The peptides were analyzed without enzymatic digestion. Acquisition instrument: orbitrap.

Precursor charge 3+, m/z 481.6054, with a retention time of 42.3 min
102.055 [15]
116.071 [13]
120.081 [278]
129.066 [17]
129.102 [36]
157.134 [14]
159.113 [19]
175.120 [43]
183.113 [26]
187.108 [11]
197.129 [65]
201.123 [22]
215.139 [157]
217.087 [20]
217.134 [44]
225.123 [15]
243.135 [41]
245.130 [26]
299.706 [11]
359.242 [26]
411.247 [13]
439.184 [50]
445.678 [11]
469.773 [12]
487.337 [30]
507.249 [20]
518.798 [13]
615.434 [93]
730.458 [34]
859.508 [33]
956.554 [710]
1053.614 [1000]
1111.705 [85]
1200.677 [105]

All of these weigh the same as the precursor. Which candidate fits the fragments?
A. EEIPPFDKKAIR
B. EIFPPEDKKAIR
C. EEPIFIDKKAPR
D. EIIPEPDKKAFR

B, namely EIFPPEDKKAIR. A count of matched b and y ions gives 5 for A, 10 for B, 1 for C and 3 for D.

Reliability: near certain, 99%
Peak labels:
1053.614,y9
956.554,y8
120.081,imm(F)
215.139,a2
1200.677,y10
615.434,y5
439.184,internal PPED
217.134,internal FP-28
175.120,y1
243.135,b2
730.458,y6
859.508,y7
487.337,y4
245.130,internal FP
359.242,y3
102.055,a1
225.123,b2-18
518.798,y9-17^2+
469.773,y8-18^2+
299.706,y5-17^2+